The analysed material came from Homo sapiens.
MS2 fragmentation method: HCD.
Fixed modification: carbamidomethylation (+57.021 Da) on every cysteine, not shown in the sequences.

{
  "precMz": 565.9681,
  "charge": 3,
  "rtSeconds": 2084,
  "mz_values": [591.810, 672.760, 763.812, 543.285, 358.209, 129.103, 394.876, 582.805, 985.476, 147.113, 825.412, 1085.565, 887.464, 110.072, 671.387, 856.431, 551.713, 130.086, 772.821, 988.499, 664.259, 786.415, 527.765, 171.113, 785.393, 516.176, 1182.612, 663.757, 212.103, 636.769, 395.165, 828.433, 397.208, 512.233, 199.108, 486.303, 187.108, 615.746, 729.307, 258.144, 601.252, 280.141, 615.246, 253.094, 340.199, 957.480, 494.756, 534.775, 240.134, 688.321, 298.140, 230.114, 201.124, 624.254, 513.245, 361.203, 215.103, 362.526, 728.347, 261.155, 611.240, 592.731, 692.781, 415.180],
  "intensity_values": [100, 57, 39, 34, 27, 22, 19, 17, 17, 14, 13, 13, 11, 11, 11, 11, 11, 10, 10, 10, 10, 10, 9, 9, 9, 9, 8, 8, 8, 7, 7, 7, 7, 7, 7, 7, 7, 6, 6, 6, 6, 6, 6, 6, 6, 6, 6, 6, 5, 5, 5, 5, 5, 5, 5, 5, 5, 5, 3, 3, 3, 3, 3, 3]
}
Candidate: VDISVPPTTDGQKPNK (confident)
Chemical formula: C73H122N20O26 | Precursor error: -0.9 ppm | Explained intensity: 51% | Backbone bonds with an ion: 11 of 15 | Precursor neutral mass: 1694.882 Da
Annotated peaks:
129.10	y1-H2O
130.09	y1-NH3
147.11	y1
171.11	internal-PT-CO
187.11	a2
199.11	internal-PT
201.12	internal-IS
212.10	internal-PN
215.10	b2
261.16	y2
340.20	y3-H2O
358.21	y3
397.21	b4-H2O
415.18	internal-PTTD
486.30	y4
494.76	y9^2+
512.23	internal-PPTTD
534.78	y10-NH3^2+
543.29	y10^2+
582.81	y11-H2O^2+
591.81	y11^2+
671.39	y6
786.42	y7
887.46	y8
988.50	y9
1085.57	y10
1182.61	y11